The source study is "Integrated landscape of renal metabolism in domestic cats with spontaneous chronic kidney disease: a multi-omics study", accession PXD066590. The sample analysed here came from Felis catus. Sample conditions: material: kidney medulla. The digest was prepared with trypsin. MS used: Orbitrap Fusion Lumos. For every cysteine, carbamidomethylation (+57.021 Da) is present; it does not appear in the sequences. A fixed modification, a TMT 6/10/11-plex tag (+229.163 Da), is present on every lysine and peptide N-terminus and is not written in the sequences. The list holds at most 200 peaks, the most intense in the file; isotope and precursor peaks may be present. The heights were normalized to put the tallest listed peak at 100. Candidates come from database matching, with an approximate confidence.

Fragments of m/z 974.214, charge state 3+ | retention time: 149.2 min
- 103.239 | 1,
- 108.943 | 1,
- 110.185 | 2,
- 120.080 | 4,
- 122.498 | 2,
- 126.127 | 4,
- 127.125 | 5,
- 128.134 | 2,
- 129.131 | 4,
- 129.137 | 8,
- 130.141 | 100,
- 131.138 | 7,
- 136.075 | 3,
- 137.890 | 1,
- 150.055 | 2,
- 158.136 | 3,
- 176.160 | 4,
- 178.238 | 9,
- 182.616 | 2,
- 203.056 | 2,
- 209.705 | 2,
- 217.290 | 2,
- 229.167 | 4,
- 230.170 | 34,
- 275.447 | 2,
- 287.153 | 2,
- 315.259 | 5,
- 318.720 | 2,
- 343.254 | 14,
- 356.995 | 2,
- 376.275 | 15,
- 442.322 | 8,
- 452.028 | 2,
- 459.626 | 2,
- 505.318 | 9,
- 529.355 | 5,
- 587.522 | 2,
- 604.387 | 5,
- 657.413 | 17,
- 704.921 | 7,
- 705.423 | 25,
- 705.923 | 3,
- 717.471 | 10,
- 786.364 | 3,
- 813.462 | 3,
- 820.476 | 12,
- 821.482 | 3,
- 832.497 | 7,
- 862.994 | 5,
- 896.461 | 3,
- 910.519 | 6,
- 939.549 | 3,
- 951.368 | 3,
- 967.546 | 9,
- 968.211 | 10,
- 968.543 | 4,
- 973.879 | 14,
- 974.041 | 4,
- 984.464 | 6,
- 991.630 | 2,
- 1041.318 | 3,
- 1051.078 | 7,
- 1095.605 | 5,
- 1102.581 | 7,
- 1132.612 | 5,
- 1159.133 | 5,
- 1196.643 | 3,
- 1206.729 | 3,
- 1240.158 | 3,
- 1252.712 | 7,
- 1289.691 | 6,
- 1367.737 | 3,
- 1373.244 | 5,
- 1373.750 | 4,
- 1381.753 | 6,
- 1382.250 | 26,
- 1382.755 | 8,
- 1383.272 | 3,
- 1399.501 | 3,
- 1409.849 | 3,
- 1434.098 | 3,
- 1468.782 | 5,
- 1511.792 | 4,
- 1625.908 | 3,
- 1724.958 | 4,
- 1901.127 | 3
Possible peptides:
1. LVSQYFQTVTDYGKDLVEK, 0.99
PTMs: only the fixed ones
Calculated monoisotopic mass: 2919.6202 Da
Protein match: Apolipoprotein A-II (APOA2, A0ABI7XX38)
Protein positions: 33-51
Order not fixed by the main ion series: T10-D11, Y12-K14
What each peak is:
Imm-F	120.08
reporter	126.13
reporter	127.13
reporter	128.13
reporter	129.13
reporter	129.14
reporter	130.14
reporter	131.14
Imm-Y	136.08
cleaved tag	230.17
a1	315.26
b1	343.25
y1	376.28
b2	442.32
y2	505.32
b3	529.36
y3	604.39
b4	657.41
y8 2+	705.42
y8 2+ isotope	705.92
y4	717.47
y10 2+	813.46
b5	820.48
b5 isotope	821.48
y5	832.50
y11 2+	862.99
a6	939.55
b6	967.55
precursor-H2O 3+	968.21
precursor-H2O 3+ isotope	968.54
y14 2+	1051.08
b7	1095.61
b15 2+	1102.58
y15 2+	1132.61
b16 2+	1159.13
b8	1196.64
y17 2+	1240.16
y18 2+	1289.69
y8	1409.85
b11	1511.79
y10	1625.91